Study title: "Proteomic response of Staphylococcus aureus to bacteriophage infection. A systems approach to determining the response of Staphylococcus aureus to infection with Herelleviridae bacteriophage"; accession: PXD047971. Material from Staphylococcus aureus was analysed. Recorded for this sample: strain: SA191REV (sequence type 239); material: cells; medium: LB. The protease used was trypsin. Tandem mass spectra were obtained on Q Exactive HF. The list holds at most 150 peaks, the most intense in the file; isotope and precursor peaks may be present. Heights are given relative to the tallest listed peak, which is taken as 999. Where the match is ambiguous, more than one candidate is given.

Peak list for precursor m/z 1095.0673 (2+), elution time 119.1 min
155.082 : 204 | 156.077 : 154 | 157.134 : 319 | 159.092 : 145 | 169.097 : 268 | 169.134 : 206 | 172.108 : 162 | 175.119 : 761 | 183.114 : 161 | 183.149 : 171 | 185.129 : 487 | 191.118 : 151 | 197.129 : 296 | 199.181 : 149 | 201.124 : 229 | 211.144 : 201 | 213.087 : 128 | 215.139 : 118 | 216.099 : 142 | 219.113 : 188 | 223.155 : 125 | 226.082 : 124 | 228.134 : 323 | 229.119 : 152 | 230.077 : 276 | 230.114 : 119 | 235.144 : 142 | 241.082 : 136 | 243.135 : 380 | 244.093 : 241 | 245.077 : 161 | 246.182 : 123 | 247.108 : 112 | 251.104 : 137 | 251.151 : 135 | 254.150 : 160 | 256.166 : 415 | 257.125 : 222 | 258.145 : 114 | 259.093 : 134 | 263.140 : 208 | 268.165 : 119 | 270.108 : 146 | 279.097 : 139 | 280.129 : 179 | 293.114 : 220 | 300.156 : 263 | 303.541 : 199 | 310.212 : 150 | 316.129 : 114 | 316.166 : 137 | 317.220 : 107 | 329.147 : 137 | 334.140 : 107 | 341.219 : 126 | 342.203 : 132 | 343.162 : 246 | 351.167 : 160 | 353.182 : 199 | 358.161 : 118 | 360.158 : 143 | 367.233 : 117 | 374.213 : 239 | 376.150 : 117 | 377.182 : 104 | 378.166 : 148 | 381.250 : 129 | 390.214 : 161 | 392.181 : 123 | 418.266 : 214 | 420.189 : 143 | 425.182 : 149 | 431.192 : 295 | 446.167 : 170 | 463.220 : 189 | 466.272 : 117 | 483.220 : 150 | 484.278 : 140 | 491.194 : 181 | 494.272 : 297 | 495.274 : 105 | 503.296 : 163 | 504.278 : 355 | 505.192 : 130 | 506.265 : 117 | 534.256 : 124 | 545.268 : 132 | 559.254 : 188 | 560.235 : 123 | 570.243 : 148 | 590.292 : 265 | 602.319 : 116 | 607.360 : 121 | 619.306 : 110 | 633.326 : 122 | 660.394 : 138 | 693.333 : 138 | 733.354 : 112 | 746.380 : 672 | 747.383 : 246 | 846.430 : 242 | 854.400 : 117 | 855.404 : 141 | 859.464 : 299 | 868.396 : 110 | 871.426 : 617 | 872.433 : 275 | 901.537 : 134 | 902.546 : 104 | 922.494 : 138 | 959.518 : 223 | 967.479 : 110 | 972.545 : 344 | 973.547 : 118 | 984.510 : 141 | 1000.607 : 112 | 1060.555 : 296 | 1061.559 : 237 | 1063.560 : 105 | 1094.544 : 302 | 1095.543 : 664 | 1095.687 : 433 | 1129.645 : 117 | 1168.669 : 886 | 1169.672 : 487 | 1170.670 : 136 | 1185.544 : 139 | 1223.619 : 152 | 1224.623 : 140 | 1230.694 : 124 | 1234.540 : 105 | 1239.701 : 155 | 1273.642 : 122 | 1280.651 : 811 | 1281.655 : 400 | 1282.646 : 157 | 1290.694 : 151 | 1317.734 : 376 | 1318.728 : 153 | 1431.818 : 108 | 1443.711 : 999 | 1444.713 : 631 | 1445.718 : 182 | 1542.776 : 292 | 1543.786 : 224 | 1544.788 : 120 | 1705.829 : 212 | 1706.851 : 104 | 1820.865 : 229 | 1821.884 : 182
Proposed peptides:
#1 ALALDYVYGYTIINDITDR [good]
PTMs: none
Formula: C100H153N23O32
Calculated mass: 2188.1052 Da
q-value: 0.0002
From protein: Uncharacterized protein SAV0968 (SAV0968, Q99VC2)
Location: 163-181
Neutral mass: 2188.120 Da
Peak annotations:
157.134,a(2)
175.119,y(1)
185.129,b(2)
256.166,b(3)
300.156,internal ALD
341.219,internal IIN
343.162,internal IND
378.166,internal DYV
392.181,internal LDY
463.220,internal ALDY
466.272,b(5)-H2O
483.220,internal YVYG
484.278,b(5)
504.278,y(4)
619.306,y(5)
733.354,y(6)
846.430,y(7)
959.518,y(8)
967.479,y(16) 2+
1060.555,y(9)
1061.559,y(9) isotope
1223.619,y(10)
1224.623,y(10) isotope
1280.651,y(11)
1281.655,y(11) isotope
1443.711,y(12)
1444.713,y(12) isotope
1445.718,y(12) 2nd isotope
1542.776,y(13)
1543.786,y(13) isotope
1544.788,y(13) 2nd isotope
1705.829,y(14)
1820.865,y(15)